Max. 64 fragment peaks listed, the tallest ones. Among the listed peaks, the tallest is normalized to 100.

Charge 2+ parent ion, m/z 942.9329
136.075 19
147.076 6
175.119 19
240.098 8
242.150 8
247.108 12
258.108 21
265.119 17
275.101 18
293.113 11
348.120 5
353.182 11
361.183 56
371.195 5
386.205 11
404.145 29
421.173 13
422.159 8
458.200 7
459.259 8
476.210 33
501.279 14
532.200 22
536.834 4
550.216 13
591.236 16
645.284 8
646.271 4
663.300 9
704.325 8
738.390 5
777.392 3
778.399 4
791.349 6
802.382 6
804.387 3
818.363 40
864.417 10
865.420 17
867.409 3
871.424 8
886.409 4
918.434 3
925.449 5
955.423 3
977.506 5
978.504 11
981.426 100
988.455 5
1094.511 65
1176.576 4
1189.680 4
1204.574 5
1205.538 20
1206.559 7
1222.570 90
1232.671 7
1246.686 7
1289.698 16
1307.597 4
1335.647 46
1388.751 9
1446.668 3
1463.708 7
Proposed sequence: EYEQIQIYNIDN(+0.98)GER - 99%
Modifications: deamidation on N12; Elemental formula: C81H121N21O31; Precursor error: -1.3 ppm; Explained intensity: 76%; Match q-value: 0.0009; Protein's organism: Pseudomonas aeruginosa; Observed mass: 1883.851 Da; Order not shown by the fragments: E1-Y2, G13-E14
Fragment assignments:
136.075 19 imm Y
147.076 6 ?
175.119 19 y1
240.098 8 internal EQ-H2O
242.150 8 internal QI
247.108 12 ?
258.108 21 internal EQ
265.119 17 a2
275.101 18 b2-H2O
293.113 11 b2
348.120 5 ?
353.182 11 internal EQI-H2O
361.183 56 y3
371.195 5 internal EQI
386.205 11 ?
404.145 29 b3-H2O
421.173 13 internal YEQ
422.159 8 b3
458.200 7 y4-H2O
459.259 8 ?
476.210 33 y4
501.279 14 ?
532.200 22 b4-H2O
536.834 4 ?
550.216 13 b4
591.236 16 y5
645.284 8 b5-H2O
646.271 4 b5-NH3
663.300 9 b5
704.325 8 y6
738.390 5 ?
777.392 3 ?
778.399 4 ?
791.349 6 ?
802.382 6 ?
804.387 3 ?
818.363 40 y7
864.417 10 ?
865.420 17 ?
867.409 3 ?
871.424 8 ?
886.409 4 ?
918.434 3 ?
925.449 5 ?
955.423 3 ?
977.506 5 ?
978.504 11 ?
981.426 100 y8
988.455 5 ?
1094.511 65 y9
1176.576 4 ?
1189.680 4 ?
1204.574 5 ?
1205.538 20 y10-NH3
1206.559 7 ?
1222.570 90 y10
1232.671 7 ?
1246.686 7 ?
1289.698 16 ?
1307.597 4 ?
1335.647 46 y11
1388.751 9 ?
1446.668 3 ?
1463.708 7 y12

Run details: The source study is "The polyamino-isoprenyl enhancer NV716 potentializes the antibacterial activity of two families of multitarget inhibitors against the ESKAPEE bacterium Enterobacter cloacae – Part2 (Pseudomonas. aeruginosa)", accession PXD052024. The sample originates from Pseudomonas aeruginosa BWHPSA046. Sample conditions: strain: PAO1; material: total cell lysate; extract: streptavidin enrichment of desthiobiotin-clicked proteins. Digestion enzyme: trypsin. Instrument = Q Exactive Plus. Fragments with a clear isotope pattern were recalculated as singly charged ions.